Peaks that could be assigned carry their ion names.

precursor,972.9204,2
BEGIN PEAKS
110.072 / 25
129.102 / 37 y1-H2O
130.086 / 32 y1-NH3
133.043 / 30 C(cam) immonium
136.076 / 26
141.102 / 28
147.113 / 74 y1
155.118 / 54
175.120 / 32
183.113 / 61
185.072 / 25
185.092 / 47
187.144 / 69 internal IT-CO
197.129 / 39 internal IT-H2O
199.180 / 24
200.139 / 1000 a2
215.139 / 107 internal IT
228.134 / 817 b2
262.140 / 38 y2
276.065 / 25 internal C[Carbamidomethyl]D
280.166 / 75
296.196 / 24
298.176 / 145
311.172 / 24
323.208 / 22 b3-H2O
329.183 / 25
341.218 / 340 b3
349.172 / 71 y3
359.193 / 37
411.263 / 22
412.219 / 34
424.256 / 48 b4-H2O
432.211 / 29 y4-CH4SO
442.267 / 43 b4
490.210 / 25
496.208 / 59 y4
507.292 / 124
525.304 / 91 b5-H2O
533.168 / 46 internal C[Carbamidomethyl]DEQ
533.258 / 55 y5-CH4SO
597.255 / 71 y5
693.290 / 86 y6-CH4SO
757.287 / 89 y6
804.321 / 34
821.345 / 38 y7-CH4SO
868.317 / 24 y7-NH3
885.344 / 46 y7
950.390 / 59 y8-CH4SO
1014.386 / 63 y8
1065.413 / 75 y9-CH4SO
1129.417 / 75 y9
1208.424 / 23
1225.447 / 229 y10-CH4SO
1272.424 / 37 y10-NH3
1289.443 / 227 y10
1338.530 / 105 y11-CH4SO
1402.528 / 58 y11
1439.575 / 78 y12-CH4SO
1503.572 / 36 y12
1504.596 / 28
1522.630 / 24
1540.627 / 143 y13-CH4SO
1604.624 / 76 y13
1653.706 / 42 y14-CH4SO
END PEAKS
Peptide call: NIITTIC[Carbamidomethyl]DEQC[Carbamidomethyl]TM[Oxidation]SDK (confidence 0.99)
Modified residues: carbamidomethylation on C7, carbamidomethylation on C11 and oxidation on M13 | Calculated mass: 1943.8275 Da | Error: -0.6 ppm | Share of listed intensity explained: 83% | Bonds covered: 14 of 15 | Measured neutral mass: 1943.826 Da

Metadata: Organisms in this study: Spodoptera frugiperda and Trichoplusia ni. Sample conditions: strain: Sf21; material: cells; extract: tryptic peptides, high pH reversed-phase prefractionated; method: MaxQuant Andromeda peak list, HCD FTMS. Peptides were produced with trypsin as the protease. Fragments with a clear isotope pattern were recalculated as singly charged ions.